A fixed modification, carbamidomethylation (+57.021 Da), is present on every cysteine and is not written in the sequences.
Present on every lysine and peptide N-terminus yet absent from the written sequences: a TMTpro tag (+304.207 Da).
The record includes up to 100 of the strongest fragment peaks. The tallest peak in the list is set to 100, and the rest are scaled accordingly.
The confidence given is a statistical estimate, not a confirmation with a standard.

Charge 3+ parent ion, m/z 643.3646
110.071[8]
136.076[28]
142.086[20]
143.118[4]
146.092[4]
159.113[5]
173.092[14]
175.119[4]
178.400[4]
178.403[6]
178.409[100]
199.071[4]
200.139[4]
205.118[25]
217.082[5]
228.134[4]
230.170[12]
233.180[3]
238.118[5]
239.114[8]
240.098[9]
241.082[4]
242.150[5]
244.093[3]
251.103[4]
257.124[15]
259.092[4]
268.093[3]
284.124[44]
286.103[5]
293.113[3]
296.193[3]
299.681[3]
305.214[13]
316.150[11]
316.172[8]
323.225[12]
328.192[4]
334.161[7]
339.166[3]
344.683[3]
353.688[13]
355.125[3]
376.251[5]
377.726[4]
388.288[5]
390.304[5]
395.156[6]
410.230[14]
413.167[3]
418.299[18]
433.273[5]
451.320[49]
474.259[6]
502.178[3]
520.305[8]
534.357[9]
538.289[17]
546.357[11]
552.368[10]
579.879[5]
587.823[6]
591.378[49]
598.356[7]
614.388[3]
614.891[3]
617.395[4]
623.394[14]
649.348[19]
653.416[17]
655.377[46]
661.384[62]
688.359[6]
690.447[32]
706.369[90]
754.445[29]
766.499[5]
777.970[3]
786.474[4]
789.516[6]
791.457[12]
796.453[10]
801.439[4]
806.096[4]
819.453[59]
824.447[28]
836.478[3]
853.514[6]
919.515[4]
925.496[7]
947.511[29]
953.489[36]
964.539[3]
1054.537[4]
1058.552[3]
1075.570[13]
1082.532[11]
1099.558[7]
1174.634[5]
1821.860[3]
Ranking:
1) AGSEGLQQVVGM(ox)K, 0.99
Modifications: oxidation on M12
Elemental formula: C70[13C]14H144N18[15N]4O26S
Monoisotopic mass: 1927.0694 Da
Precursor mass error: +1.3 ppm
From protein: Immunity-related GTPase family Q protein (IRGQ, Q8WZA9)
Location: 389-401
Measured neutral mass: 1927.072 Da
Stretches of unproven order: none
Ions assigned:
  296.19 y3-64^2
  299.68 y2^2
  305.21 whole tag
  328.19 y3^2
  376.25 b1
  377.73 y4^2
  433.27 b2
  451.32 y1
  520.31 b3
  534.36 y2-64
  591.38 y3-64
  598.36 y2
  649.35 b4
  655.38 y3
  688.36 b5-18
  690.45 y4-64
  706.37 b5
  754.45 y4
  789.52 y5-64
  791.46 a6
  801.44 b6-18
  819.45 b6
  853.51 y5
  919.52 a7
  947.51 b7
  964.54 y6-17
  1058.55 b8-17
  1075.57 b8
  1174.63 b9

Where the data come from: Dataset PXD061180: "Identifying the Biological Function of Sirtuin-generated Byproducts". Biological source: Homo sapiens. Sample conditions: strain: HCT116; material: cell lysate; extract: soluble fraction after 48-58 °C heat gradient; multiplexed treatments: water control, O-acetyl-ADP-ribose, ADP-ribose, nicotinamide, NAD, AMP (1 mM each). The proteins were cleaved with trypsin. The instrument was Orbitrap Fusion Lumos, and the fragmentation method was HCD.